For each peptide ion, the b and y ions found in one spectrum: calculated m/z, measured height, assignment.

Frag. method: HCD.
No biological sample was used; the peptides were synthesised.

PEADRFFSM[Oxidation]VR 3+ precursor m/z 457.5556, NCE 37
1. 175.119/100 (y1+)
2. 637.303/39 (y10++)
3. 227.103/29 (b2+)
4. 572.782/28 (y9++)
5. 479.750/23 (y7++)
6. 274.187/18 (y2+)
7. 508.255/18 (y4+)
8. 655.323/14 (y5+)
9. 285.138/6 (b5++)
10. 569.268/5 (b5+)

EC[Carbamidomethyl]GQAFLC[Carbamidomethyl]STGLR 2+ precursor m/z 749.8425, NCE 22
1. 953.487/100 (y8+)
2. 693.335/99 (y6+)
3. 806.419/91 (y7+)
4. 1024.524/79 (y9+)
5. 1209.604/48 (y11+)
6. 533.304/39 (y5+)
7. 290.081/27 (b2+)
8. 546.198/23 (b5+)
9. 345.224/20 (y3+)
10. 175.119/19 (y1+)
11. 605.306/14 (y11++)
12. 475.161/11 (b4+)
13. 446.272/9 (y4+)
14. 685.321/8 (y12++)
15. 1324.566/7 (b12+)
16. 288.203/6 (y2+)
17. 966.381/6 (b8+)
18. 347.102/5 (b3+)
19. 576.795/4 (y10++)

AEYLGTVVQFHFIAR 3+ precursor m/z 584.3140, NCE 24
1. 637.854/100 (y11++)
2. 775.928/38 (y13++)
3. 694.396/36 (y12++)
4. 364.150/34 (b3+)
5. 201.087/32 (b2+)
6. 609.343/11 (y10++)
7. 509.285/9 (y8++)
8. 558.819/8 (y9++)
9. 477.234/5 (b4+)
10. 918.494/4 (y7+)
11. 643.367/4 (y5+)
12. 790.436/4 (y6+)
13. 506.309/3 (y4+)
14. 1017.563/3 (y8+)
15. 459.751/2 (y7++)
16. 246.156/2 (y2+)
17. 175.119/2 (y1+)
18. 359.240/1 (y3+)
19. 1116.631/1 (y9+)
20. 395.722/1 (y6++)
21. 840.449/1 (y14++)
22. 1274.700/1 (y11+)
23. 635.304/1 (b6+)
24. 322.187/1 (y5++)
25. 1217.679/1 (y10+)
26. 734.372/1 (b7+)

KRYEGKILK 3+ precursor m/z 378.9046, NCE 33
1. 147.113/100 (y1+)
2. 634.331/74 (b5+)
3. 762.426/52 (b6+)
4. 260.197/52 (y2+)
5. 381.716/42 (b6++)
6. 373.281/25 (y3+)
7. 438.259/24 (b7++)
8. 279.702/16 (y5++)
9. 577.309/16 (b4+)
10. 285.203/13 (b2+)
11. 875.510/11 (b7+)

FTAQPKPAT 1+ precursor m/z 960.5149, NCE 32
1. 288.155/100 (y3+)
2. 513.303/88 (y5+)
3. 249.123/35 (b2+)
4. 448.219/23 (b4+)
5. 673.367/10 (b6+)
6. 841.457/10 (b8+)
7. 545.272/9 (b5+)
8. 770.420/7 (b7+)
9. 320.160/6 (b3+)
10. 416.250/5 (y4+)
11. 813.446/4 (y8+)
12. 712.399/4 (y7+)

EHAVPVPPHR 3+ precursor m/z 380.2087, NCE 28
1. 506.283/100 (y4+)
2. 409.231/76 (y3+)
3. 437.214/73 (b4+)
4. 253.645/47 (y4++)
5. 338.146/29 (b3+)
6. 534.267/21 (b5+)
7. 175.119/18 (y1+)
8. 633.336/12 (b6+)
9. 267.109/11 (b2+)
10. 312.178/7 (y2+)
11. 205.119/6 (y3++)
12. 267.637/6 (b5++)
13. 605.352/3 (y5+)
14. 702.405/1 (y6+)
15. 156.593/1 (y2++)
16. 351.706/1 (y6++)
17. 317.171/1 (b6++)

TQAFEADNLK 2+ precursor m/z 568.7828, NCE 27
1. 907.452/100 (y8+)
2. 230.114/67 (b2+)
3. 836.415/35 (y7+)
4. 301.151/23 (b3+)
5. 689.346/18 (y6+)
6. 560.304/16 (y5+)
7. 374.240/4 (y3+)
8. 489.267/4 (y4+)
9. 518.259/3 (y9++)
10. 147.113/3 (y1+)
11. 448.219/3 (b4+)
12. 418.711/1 (y7++)
13. 577.262/1 (b5+)
14. 260.197/1 (y2+)
15. 1035.510/1 (y9+)
16. 990.453/1 (b9+)
17. 454.230/1 (y8++)
18. 877.369/1 (b8+)

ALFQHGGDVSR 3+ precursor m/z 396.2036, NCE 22
1. 501.741/100 (y9++)
2. 364.178/22 (y7++)
3. 558.283/17 (y10++)
4. 185.128/10 (b2+)
5. 727.348/8 (y7+)
6. 590.289/7 (y6+)
7. 428.207/6 (y8++)
8. 361.219/2 (y3+)
9. 533.268/1 (y5+)
10. 476.246/1 (y4+)
11. 506.746/1 (b10++)

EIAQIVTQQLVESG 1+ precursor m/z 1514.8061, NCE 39
1. 442.230/100 (b4+)
2. 243.134/83 (b2+)
3. 555.314/42 (b5+)
4. 314.171/36 (b3+)

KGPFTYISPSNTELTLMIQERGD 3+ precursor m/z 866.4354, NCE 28
1. 848.393/100 (y7+)
2. 717.353/73 (y6+)
3. 604.269/54 (y5+)
4. 1062.525/49 (y9+)
5. 961.477/38 (y8+)
6. 894.472/37 (b8+)
7. 807.440/34 (b7+)
8. 476.210/29 (y4+)
9. 647.327/28 (b12++)
10. 711.849/28 (b13++)
11. 703.353/28 (y12++)
12. 818.914/26 (b15++)
13. 1175.609/18 (y10+)
14. 768.391/16 (b14++)
15. 347.167/13 (y3+)
16. 694.356/12 (b6+)
17. 875.457/11 (b16++)
18. 1078.557/9 (b10+)
19. 531.293/7 (b5+)
20. 1192.600/7 (b11+)
21. 1422.690/6 (b13+)
22. 940.977/6 (b17++)
23. 1293.647/5 (b12+)
24. 1304.651/5 (y11+)
25. 588.308/5 (y10++)
26. 596.803/4 (b11++)
27. 424.700/4 (y7++)
28. 531.766/4 (y9++)
29. 481.242/3 (y8++)
30. 430.245/3 (b4+)
31. 760.375/3 (y13++)
32. 1405.699/3 (y12+)
33. 134.045/2 (y1+)
34. 191.066/2 (y2+)